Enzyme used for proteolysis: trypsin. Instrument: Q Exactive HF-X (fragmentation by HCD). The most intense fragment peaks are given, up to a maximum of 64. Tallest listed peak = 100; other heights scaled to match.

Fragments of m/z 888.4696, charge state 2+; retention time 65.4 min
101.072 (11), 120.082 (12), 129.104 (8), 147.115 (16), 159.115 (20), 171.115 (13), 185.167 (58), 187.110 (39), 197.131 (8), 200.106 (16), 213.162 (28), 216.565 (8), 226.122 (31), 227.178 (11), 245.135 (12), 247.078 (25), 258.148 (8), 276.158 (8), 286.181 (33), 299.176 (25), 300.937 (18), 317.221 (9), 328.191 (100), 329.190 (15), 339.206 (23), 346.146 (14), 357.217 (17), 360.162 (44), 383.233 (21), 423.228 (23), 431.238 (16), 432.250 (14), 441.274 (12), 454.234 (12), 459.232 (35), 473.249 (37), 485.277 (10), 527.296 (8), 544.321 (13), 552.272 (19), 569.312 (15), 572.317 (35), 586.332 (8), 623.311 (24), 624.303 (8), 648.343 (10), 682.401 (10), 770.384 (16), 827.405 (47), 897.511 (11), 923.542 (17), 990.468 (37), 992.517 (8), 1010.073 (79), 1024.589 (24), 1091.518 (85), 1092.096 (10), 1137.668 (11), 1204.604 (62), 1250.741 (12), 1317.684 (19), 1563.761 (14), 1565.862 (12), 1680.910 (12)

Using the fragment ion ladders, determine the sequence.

The precursor sits at m/z 888.4696 with charge 2+, so the neutral mass is 1774.925 Da.

Reading from the C-terminal end, the y series starts at water plus a proton (19.018):
y1 147.115: +128.097 = K
y2 276.158: +129.043 = E
y3 423.228: +147.070 = F
y4 552.272: +129.044 = E
y5 623.311: +71.039 = A
y6 770.384: +147.073 = F
y7 827.405: +57.021 = G
y8 990.468: +163.063 = Y
y9 1091.518: +101.050 = T
y10 1204.604: +113.086 = L/I
y11 1317.684: +113.080 = L/I
y13 1563.761: +246.077 = maybe D + M; order not shown
Last y -> MH+ (whole peptide): 212.17 = maybe L/I + V; order not shown

b series, reading in from the N-terminus, initial value a proton (1.007):
b2 213.162: +212.155 = maybe L/I + V; order not shown
b3 328.191: +115.029 = D
b4 459.232: +131.041 = M
b5 572.317: +113.085 = L/I

These singly charged ions give only part of the sequence: {212.155}DMLLTYGFAEFEK. Each L may be isoleucine.

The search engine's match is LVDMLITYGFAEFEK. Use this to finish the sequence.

212.155: LV, 212.152 by calculation
Peptide mass: 1774.885 Da (calculated).

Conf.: highly likely
Peak labels: 120.082 is F immonium | 129.104 is y1-H2O+ | 147.115 is y1+ | 185.167 is a2+ | 213.162 is b2+ | 227.178 is internal-LI | 245.135 is internal-ML | 247.078 is internal-DM | 258.148 is y2-H2O+ | 276.158 is y2+ | 328.191 is b3+ | 346.146 is internal-VDM | 360.162 is internal-DML | 423.228 is y3+ | 431.238 is a4+ | 459.232 is b4+ | 473.249 is internal-DMLI | 544.321 is a5+ | 552.272 is y4+ | 572.317 is b5+ | 623.311 is y5+ | 770.384 is y6+ | 827.405 is y7+ | 990.468 is y8+ | 1091.518 is y9+ | 1204.604 is y10+ | 1317.684 is y11+ | 1563.761 is y13+
Likely co-fragmented peptide: SVVAQYPQLNSDLLITGALLHDLGK (3+), giving 187.110 is b2+ | 286.181 is b3+ | 317.221 is y3+ | 357.217 is b4+ | 432.250 is y4+ | 485.277 is b5+ | 569.312 is y5+ | 648.343 is b6+ | 682.401 is y6+ | 923.542 is y9+ | 1024.589 is y10+